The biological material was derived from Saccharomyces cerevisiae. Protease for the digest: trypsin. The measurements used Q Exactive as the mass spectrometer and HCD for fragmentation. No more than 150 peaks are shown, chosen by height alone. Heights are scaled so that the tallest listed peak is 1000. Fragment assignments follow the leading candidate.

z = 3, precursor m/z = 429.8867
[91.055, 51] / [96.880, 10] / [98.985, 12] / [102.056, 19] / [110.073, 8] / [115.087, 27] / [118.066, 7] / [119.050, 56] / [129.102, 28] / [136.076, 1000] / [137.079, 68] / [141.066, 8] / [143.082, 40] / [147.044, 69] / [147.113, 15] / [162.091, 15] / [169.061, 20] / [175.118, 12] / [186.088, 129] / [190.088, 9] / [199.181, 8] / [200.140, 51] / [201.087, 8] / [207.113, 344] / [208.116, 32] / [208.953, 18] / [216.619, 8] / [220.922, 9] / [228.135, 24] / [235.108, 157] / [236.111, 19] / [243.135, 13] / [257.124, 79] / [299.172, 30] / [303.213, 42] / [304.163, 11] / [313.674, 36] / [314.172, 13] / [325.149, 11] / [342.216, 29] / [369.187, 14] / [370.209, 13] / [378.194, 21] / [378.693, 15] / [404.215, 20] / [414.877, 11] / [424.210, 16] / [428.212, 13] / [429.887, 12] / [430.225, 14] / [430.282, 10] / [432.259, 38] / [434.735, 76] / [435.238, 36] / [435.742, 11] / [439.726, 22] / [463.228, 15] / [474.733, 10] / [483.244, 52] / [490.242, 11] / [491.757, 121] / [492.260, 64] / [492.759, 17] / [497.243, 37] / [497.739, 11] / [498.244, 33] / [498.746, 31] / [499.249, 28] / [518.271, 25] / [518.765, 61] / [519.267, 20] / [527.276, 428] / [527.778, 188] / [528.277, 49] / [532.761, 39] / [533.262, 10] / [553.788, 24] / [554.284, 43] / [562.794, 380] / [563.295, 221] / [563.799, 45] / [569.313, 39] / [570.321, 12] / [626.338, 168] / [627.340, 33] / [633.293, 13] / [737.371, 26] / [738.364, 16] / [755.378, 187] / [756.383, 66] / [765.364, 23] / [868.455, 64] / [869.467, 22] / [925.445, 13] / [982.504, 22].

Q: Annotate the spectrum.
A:
mz,ion
147.113,y1+
303.213,y2+
432.259,y3+
569.313,y4+
626.338,y5+
313.674,y5++
755.378,y6+
378.194,y6++
434.735,y7++
982.504,y8+
491.757,y8++
527.276,y9++
562.794,y10++
235.108,b2+
129.102,y1-H2O+
737.371,y6-H2O+
369.187,y6-H2O++
483.244,y8-NH3++
518.271,y9-H2O++
518.765,y9-NH3++
553.788,y10-H2O++
554.284,y10-NH3++
207.113,a2+
424.210,prec-NH3+++
429.887,prec+++
115.087,int. AA-CO
143.082,int. AA
186.088,int. AN
200.140,int. NI-CO
228.135,int. NI
243.135,int. IE
257.124,int. AAN
299.172,int. ANI
370.209,int. AANI
428.212,int. ANIE
102.056,Imm-E
110.073,Imm-H
136.076,Imm-Y
137.079,Imm-Y isotope
208.116,a2+ isotope
236.111,b2+ isotope
314.172,y5++ isotope
378.693,y6++ isotope
430.225,prec+++ isotope
435.238,y7++ isotope
435.742,y7++ 2nd isotope
492.260,y8++ isotope
492.759,y8++ 2nd isotope
519.267,y9-NH3++ isotope
527.778,y9++ isotope
528.277,y9++ 2nd isotope
563.295,y10++ isotope
563.799,y10++ 2nd isotope
570.321,y4+ isotope
627.340,y5+ isotope
756.383,y6+ isotope

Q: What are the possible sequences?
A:
  YAANIEGHERK (prob. 99%)

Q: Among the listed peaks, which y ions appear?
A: y1, y2, y3, y4, y5, y6, y7, y8, y9 and y10.

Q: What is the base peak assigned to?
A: The identity of the m/z 136.076 peak is Imm-Y: the immonium ion of tyrosine.